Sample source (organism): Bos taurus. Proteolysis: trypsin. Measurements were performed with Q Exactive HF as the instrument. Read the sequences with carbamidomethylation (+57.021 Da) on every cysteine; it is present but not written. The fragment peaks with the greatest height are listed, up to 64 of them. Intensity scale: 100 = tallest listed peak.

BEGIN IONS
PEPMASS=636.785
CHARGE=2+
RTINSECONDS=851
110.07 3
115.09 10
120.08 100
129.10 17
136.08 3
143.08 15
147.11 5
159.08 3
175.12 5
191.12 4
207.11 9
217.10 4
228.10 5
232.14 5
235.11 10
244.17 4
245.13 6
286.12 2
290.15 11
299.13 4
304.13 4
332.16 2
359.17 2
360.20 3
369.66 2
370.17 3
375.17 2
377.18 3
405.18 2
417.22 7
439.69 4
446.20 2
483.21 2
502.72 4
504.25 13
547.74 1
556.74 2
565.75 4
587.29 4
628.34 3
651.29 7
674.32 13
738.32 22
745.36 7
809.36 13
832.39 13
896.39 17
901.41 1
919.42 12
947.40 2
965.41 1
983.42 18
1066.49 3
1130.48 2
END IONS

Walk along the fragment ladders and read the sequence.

Precursor m/z 636.785, charge 2+, neutral mass 1271.555 Da.

y-ion ladder, read starting at the C-terminus, from H2O plus a proton (19.018):
y1 175.12: +156.10 = R
y2 232.14: +57.02 = G
y ion 360.20: +128.06 = a gap, perhaps Q, or A + G
y ion 417.22: +57.02 = G
y ion 504.25: +87.03 = S
y ion 651.29: +147.04 = M(+15.99)
y ion 738.32: +87.03 = S
y ion 809.36: +71.04 = A
y ion 896.39: +87.03 = S
y ion 983.42: +87.03 = S
y ion 1130.48: +147.06 = F
Gap from the last y ion to MH+: 142.08 = maybe A + A

Starting from a proton (1.007), the b series reads from the N-terminus:
b2 143.08: +142.07 = maybe A + A
b3 290.15: +147.07 = F
b4 377.18: +87.03 = S

What the steps support is <142.07>FSSASM[Oxidation]SG<128.06>GR; they leave the rest open.

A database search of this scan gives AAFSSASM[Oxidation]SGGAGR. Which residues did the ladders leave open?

- AA: calculated 142.074, observed 142.07
- GA: calculated 128.059, observed 128.06
Its calculated mass is 1271.556 Da, and the precursor gives 1271.555.

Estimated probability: 0.99
Fragment ions:
- 175.12: y1
- 232.14: y2
- 360.20: y4
- 417.22: y5
- 504.25: y6
- 651.29: y7
- 738.32: y8
- 369.66: y8(2+)
- 809.36: y9
- 405.18: y9(2+)
- 896.39: y10
- 983.42: y11
- 1130.48: y12
- 565.75: y12(2+)
- 143.08: b2
- 290.15: b3
- 377.18: b4
- 587.29: y7-CH4SO
- 674.32: y8-CH4SO
- 745.36: y9-CH4SO
- 832.39: y10-CH4SO
- 439.69: y10-H2O(2+)
- 919.42: y11-CH4SO
- 965.41: y11-H2O
- 483.21: y11-H2O(2+)
- 1066.49: y12-CH4SO
- 556.74: y12-H2O(2+)
- 359.17: b4-H2O
- 446.20: b5-H2O
- 115.09: a2
- 159.08: SA internal
- 207.11: FS-CO internal
- 217.10: FS-H2O internal
- 235.11: FS internal
- 120.08: F immonium